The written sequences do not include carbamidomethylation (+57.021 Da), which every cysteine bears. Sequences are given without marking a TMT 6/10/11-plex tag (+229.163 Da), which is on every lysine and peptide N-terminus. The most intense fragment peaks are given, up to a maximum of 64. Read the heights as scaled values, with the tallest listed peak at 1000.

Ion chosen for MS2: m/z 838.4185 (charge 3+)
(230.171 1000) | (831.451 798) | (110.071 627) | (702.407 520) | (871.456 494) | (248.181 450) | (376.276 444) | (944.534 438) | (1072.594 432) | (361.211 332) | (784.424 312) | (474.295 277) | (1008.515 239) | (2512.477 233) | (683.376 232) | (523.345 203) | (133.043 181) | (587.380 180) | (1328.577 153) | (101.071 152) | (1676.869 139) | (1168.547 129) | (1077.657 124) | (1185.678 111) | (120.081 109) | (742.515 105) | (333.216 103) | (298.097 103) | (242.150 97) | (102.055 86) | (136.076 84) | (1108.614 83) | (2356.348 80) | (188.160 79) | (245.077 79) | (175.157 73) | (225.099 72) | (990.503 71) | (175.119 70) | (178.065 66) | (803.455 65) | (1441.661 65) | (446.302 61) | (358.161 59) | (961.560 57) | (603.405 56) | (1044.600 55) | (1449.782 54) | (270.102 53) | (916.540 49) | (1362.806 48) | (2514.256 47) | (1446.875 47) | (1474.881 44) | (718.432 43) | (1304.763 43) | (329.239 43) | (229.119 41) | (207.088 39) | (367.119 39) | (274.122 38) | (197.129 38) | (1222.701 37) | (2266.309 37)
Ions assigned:
  101.071 immonium Q
  102.055 immonium E
  110.071 immonium H
  120.081 immonium F
  133.043 immonium C(cam)
  207.088 int. HS-H2O
  225.099 int. HS
  229.119 int. LD
  230.171 tag ion
  242.150 int. LQ
  245.077 int. DE
  270.102 int. CH-CO
  274.122 int. IC
  298.097 int. CH
  333.216 a1+
  358.161 int. LDE
  361.211 b1+
  376.276 y1+
  446.302 a2+
  474.295 b2+
  523.345 y2+
  587.380 b3+
  683.376 y3+
  702.407 b4+
  784.424 y4+
  803.455 a5+
  831.451 b5+
  871.456 y5+
  916.540 a6+
  944.534 b6+
  990.503 y6-H2O+
  1008.515 y6+
  1044.600 a7+
  1072.594 b7+
  1168.547 y7+
  1185.678 b8+
  1328.577 y8+
  1441.661 y9+
Peptide call: MILDELQICCHSTCFK [99%]
Calculated mass: 2512.2352 Da
Error: -0.6 ppm
Intensity explained: 79%
Bond coverage: 15 of 15
Protein: Sciellin (SCEL, O95171)
Protein positions: 634-649
Species: Homo sapiens
Residues the ladder does not order: none

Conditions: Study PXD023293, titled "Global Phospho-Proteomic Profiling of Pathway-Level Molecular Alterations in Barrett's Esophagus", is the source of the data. Organism(s): Homo sapiens. Experimental condition: material: esophageal biopsy; multiplexed: Barrett's esophagus, paired adjacent normal and non-Barrett's control biopsies. The proteins had been digested by trypsin. Instrument: Q Exactive HF-X. Peaks come from MaxQuant's processed lists, in which most multiply charged fragments are given as 1+.